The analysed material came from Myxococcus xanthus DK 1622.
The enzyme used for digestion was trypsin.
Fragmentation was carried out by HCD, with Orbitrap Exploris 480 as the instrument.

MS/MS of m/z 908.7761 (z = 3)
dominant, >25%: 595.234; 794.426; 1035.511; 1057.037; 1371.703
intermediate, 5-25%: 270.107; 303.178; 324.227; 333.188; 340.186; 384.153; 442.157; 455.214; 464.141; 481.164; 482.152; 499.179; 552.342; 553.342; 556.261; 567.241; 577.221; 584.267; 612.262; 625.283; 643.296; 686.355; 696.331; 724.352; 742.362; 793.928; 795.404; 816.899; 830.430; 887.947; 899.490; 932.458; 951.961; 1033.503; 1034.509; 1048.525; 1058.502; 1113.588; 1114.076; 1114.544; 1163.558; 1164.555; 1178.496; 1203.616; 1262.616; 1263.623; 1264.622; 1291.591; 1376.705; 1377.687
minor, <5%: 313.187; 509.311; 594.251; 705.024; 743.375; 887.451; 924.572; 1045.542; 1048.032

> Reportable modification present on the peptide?
No, nothing to report.

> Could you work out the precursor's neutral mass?
2723.306 Da = 3 × (m/z − 1.00728).

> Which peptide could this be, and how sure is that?
GPDNDIPLEDTSVPASALHVTFDGTR
Certainty: very high, 99%
Next best: none found

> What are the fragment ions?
[(333.188, "y3"), (696.331, "y6"), (795.404, "y7"), (932.458, "y8"), (1045.542, "y9"), (1203.616, "y11"), (1371.703, "y13"), (686.355, "y13++"), (887.451, "y17++"), (951.961, "y18++"), (1057.037, "y20++"), (1113.588, "y21++"), (270.107, "b3"), (384.153, "b4"), (499.179, "b5"), (612.262, "b6"), (1048.032, "y20-H2O++"), (1048.525, "y20-NH3++"), (481.164, "b5-H2O"), (482.152, "b5-NH3"), (594.251, "b6-H2O"), (595.234, "b6-NH3"), (584.267, "a6"), (324.227, "IPL internal"), (340.186, "PLE internal"), (442.157, "PDND internal"), (455.214, "PLED internal"), (556.261, "PLEDT internal"), (643.296, "PLEDTS internal"), (887.947, "y17++ 13C")]

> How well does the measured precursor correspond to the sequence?
The error is +1.0 ppm, given a calculated m/z of 908.7752.

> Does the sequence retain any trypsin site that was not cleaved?
It has none.